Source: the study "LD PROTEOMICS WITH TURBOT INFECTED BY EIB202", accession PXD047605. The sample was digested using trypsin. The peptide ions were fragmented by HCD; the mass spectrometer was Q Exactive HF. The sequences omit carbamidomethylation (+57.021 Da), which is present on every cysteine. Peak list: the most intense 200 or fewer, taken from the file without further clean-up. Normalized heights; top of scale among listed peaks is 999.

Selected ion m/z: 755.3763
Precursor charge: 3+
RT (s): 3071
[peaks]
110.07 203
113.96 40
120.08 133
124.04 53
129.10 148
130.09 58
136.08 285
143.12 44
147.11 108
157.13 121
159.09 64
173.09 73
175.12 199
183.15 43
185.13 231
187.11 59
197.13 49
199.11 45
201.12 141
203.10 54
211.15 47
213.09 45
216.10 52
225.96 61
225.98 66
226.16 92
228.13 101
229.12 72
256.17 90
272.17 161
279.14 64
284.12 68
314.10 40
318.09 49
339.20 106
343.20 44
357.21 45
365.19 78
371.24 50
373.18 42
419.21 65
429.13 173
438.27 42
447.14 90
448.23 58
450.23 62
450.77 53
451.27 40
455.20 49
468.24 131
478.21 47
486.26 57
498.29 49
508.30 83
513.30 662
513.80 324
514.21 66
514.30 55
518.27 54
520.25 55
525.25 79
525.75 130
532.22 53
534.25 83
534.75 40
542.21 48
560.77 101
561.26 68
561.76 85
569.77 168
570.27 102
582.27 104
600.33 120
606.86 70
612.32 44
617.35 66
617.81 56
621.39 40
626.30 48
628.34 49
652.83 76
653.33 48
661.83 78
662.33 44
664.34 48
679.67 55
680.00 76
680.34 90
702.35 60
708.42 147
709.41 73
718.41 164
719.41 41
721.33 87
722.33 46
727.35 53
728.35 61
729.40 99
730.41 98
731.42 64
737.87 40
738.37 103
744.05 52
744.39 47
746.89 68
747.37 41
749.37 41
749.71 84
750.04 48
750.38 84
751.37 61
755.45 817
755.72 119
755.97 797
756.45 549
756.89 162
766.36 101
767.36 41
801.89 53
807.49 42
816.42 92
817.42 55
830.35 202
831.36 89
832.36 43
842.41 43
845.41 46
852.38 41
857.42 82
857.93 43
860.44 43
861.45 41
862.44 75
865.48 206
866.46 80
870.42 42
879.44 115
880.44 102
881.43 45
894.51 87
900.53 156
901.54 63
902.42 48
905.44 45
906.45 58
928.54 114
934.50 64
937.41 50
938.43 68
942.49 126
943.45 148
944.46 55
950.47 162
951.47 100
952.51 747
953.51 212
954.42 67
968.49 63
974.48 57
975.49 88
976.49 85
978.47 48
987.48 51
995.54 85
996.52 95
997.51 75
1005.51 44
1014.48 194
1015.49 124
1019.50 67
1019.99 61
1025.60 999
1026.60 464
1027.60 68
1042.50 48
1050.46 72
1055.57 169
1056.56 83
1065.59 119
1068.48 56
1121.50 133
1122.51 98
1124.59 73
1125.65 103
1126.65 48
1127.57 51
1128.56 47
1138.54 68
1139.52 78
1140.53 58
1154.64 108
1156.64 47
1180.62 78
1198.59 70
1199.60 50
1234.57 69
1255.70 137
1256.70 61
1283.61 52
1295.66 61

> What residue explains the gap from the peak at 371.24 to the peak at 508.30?
Peak-to-peak difference 137.06; matches histidine (H), residue mass 137.06.

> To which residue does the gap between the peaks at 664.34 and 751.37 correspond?
The observed gap, 87.03, agrees with the residue mass of serine (S), 87.03.

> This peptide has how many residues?
Its length is 19 residues.

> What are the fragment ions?
110.07 = immonium H, 159.09 = immonium W, 175.12 = y1, 228.13 = b2, 272.17 = y2, 365.19 = b3, 371.24 = y3, 498.29 = y9²⁺, 508.30 = y4, 534.25 = b4-NH3, 561.76 = b9-H2O²⁺, 621.39 = y5, 664.34 = b5, 679.67 = y17³⁺, 680.00 = y17³⁺ M+1, 680.34 = y17³⁺ M+2, 708.42 = y6, 749.37 = parent-H2O³⁺, 749.71 = parent-NH3³⁺, 751.37 = b6, 807.49 = y7, 857.42 = y15²⁺, 857.93 = y15²⁺ M+1, 862.44 = b7-H2O, 870.42 = b15-NH3²⁺, 894.51 = y8, 938.43 = b16-H2O²⁺, 950.47 = y16²⁺, 1124.59 = y10

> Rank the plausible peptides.
LNHWLSEMEETSVSIHVPR
Assignment confidence: 99%
Apparently also in the isolation window: ESDDISFTTLVER (2+, m/z 756.36): 447.14 = b4, 718.41 = y6, 865.48 = y7, 952.51 = y8, 1065.59 = y9, 1180.62 = y10